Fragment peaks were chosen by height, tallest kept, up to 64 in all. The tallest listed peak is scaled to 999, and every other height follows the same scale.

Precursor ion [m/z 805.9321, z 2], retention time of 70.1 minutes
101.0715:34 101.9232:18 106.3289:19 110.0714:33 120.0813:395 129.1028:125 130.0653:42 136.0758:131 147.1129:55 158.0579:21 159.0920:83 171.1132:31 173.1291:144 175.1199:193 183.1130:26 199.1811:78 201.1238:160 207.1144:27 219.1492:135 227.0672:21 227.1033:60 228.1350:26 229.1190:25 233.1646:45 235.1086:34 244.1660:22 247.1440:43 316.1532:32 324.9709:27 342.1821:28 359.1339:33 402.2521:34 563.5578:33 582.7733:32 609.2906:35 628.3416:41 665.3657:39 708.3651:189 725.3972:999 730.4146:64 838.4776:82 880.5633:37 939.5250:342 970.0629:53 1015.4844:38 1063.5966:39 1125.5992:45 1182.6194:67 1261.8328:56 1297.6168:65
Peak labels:
y1: 175.1199
y3: 402.2521
y5: 628.3416
y6: 725.3972
y7: 838.4776
y8: 939.5250
y9: 1125.5992
y10: 1182.6194
b2: 201.1238
y6-NH3: 708.3651
b2-H2O: 183.1130
a2: 173.1291
PE internal: 227.1033
NL internal: 228.1350
ID internal: 229.1190
SID internal: 316.1532
DGW internal: 359.1339
Imm-W: 159.0920
Proposed peptides:
1) ISIDGWTLPPENLR, probability 0.99
Modified residues: none
Calculated mass: 1609.8464 Da
Precursor error: +2.0 ppm
Bond coverage: 9 of 13
Order not shown by the fragments: I1-S2, I3-D4, P10-E11, N12-L13

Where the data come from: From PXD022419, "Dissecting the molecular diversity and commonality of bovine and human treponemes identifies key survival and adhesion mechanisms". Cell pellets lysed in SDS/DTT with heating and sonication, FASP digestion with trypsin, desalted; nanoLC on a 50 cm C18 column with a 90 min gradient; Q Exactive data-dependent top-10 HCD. Conditions of this sample: material: cell pellet. Proteolysis was carried out with trypsin. Acquisition instrument: Q Exactive.